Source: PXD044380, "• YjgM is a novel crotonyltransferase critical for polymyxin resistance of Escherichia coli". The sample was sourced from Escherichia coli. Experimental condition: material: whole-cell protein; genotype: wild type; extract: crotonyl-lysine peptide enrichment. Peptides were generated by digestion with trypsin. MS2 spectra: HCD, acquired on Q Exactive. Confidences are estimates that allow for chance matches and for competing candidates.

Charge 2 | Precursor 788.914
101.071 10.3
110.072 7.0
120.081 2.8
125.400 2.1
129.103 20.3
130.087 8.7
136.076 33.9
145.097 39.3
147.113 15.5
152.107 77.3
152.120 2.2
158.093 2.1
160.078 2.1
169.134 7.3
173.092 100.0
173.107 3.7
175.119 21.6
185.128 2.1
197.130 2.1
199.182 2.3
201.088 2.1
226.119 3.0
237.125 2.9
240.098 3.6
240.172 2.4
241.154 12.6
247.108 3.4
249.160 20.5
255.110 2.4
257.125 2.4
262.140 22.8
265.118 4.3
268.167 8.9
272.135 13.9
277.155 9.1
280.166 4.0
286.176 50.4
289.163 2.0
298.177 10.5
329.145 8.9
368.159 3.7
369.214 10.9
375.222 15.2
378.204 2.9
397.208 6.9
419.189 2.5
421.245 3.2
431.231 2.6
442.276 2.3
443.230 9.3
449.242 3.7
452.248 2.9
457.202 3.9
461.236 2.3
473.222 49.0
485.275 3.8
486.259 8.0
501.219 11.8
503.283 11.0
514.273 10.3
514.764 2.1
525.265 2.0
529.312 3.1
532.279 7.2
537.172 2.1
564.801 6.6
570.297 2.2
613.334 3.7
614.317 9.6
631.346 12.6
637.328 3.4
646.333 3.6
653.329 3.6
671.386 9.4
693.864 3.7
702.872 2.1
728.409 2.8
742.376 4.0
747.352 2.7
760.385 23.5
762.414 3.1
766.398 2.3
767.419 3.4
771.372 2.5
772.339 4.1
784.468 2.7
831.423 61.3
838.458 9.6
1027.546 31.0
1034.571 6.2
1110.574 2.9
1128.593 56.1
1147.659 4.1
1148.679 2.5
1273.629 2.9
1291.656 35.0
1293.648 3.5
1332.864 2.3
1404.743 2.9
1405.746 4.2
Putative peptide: TALYTK[Crotonyl]AEQQLDK
P(correct): 99%
Intensity explained: 69% | Protein's organism: Escherichia coli | Measured neutral mass: 1575.813 Da
Matched peaks: Imm-Q = 101.071 | y1-H2O = 129.103 | y1-NH3 = 130.087 | Imm-Y = 136.076 | a2 = 145.097 | y1 = 147.113 | b2 = 173.092 | internal AL = 185.128 | internal AE = 201.088 | internal YT-CO = 237.125 | internal YT-H2O = 247.108 | internal LY-CO = 249.160 | internal QQ = 257.125 | y2 = 262.140 | internal YT = 265.118 | b3-H2O = 268.167 | internal LY = 277.155 | internal TK[Crotonyl]-H2O = 280.166 | b3 = 286.176 | internal TK[Crotonyl] = 298.177 | internal AEQ = 329.145 | internal TK[Crotonyl]A = 369.214 | y3 = 375.222 | internal LYT = 378.204 | internal K[Crotonyl]AE = 397.208 | a4 = 421.245 | b4-H2O = 431.231 | b4 = 449.242 | internal AEQQ = 457.202 | y4-H2O = 485.275 | y4-NH3 = 486.259 | y4 = 503.283 | y8 2+ = 514.273 | internal K[Crotonyl]AEQ = 525.265 | b5-H2O = 532.279 | y9 2+ = 564.801 | y5-H2O = 613.334 | y5-NH3 = 614.317 | y5 = 631.346 | y10-H2O 2+ = 637.328 | y10 2+ = 646.333 | y11-H2O 2+ = 693.864 | y11 2+ = 702.872 | b6-H2O = 728.409 | y6-H2O = 742.376 | y6 = 760.385 | y7 = 831.423 | y8 = 1027.546 | y9-H2O = 1110.574 | y9 = 1128.593 | y10-H2O = 1273.629 | y10 = 1291.656 | y11 = 1404.743 | y11 iso1 = 1405.746